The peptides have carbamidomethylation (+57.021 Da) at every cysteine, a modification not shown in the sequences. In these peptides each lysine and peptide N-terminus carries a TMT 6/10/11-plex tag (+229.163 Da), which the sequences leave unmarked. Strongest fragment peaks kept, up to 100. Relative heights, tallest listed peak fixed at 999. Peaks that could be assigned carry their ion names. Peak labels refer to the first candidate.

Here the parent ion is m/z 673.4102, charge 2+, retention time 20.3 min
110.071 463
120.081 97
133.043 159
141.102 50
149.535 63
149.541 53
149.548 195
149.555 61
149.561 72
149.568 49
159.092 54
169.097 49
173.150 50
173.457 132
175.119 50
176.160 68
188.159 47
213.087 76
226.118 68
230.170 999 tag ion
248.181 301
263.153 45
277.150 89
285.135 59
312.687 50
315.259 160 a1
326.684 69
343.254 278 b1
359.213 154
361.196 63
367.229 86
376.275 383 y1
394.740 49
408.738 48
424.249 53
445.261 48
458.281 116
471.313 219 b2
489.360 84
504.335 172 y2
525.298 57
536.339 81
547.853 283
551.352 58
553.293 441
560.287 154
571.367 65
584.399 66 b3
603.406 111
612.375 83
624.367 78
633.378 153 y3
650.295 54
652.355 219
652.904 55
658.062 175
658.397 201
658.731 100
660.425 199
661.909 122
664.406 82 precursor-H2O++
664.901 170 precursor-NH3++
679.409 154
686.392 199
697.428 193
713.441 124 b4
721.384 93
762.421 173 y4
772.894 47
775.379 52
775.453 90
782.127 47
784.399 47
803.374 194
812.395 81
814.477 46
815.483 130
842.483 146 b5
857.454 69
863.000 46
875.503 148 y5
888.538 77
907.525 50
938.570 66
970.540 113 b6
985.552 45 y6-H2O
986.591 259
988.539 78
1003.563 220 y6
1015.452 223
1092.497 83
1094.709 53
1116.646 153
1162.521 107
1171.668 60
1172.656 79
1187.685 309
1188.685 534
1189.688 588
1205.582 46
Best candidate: IQLEEQK [0.95]
Molecular formula: C54[13C]8H106N12[15N]2O18
Bond coverage: 6 of 6

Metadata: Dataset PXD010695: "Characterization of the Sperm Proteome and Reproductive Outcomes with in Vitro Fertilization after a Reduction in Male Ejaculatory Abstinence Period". Organism: Homo sapiens. The sample: material: sperm from semen; clinical group: normal. Protease: trypsin. Tandem mass spectra were obtained on Orbitrap Fusion by means of HCD fragmentation.